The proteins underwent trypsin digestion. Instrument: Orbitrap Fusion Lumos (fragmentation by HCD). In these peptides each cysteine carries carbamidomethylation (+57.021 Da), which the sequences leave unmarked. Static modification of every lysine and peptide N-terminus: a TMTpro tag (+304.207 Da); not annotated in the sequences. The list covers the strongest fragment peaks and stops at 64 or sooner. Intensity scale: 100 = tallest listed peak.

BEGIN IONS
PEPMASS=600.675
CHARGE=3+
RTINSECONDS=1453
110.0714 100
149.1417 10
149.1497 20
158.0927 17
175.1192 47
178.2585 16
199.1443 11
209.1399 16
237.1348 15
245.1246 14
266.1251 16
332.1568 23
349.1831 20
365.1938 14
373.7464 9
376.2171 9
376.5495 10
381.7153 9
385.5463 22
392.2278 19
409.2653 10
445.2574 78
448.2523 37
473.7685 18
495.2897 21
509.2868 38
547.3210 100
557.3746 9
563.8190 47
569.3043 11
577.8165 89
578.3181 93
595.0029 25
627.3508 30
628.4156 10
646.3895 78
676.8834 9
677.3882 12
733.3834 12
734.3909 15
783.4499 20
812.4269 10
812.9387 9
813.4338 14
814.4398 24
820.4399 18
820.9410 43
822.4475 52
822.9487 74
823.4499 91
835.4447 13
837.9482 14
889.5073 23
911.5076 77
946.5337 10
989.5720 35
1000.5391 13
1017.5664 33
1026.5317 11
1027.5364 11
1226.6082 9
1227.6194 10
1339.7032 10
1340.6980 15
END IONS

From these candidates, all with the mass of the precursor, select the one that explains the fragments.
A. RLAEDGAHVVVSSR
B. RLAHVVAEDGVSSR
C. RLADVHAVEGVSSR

Answer: A (RLAEDGAHVVVSSR). The b and y ion matches total 20 for A, 6 for B and 7 for C.

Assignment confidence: 99%
Annotation: [(547.3210, "y5"), (110.0714, "imm. H"), (578.3181, "b8²⁺ M+1"), (577.8165, "b8²⁺"), (445.2574, "b5²⁺"), (646.3895, "y6"), (911.5076, "y9"), (175.1192, "y1"), (509.2868, "b7²⁺"), (448.2523, "y4"), (989.5720, "a7"), (1017.5664, "b7"), (627.3508, "b9²⁺"), (595.0029, "precursor-NH3³⁺"), (332.1568, "y3-NH3"), (889.5073, "b5"), (783.4499, "y7"), (349.1831, "y3"), (392.2278, "y7²⁺"), (473.7685, "b6²⁺"), (158.0927, "y1-NH3"), (266.1251, "int(GAH)"), (209.1399, "int(HV-CO)"), (1340.6980, "y13 M+1"), (237.1348, "int(HV)"), (365.1938, "int(GAHV)"), (245.1246, "y2-NH3"), (1000.5391, "b7-NH3"), (677.3882, "b10²⁺ M+1"), (1027.5364, "y10 M+1"), (569.3043, "b8-NH3²⁺"), (199.1443, "int(VV)"), (1026.5317, "y10"), (1227.6194, "y12 M+1"), (1339.7032, "y13"), (946.5337, "b6"), (628.4156, "b3-NH3"), (557.3746, "b2-NH3"), (1226.6082, "y12"), (676.8834, "b10²⁺")]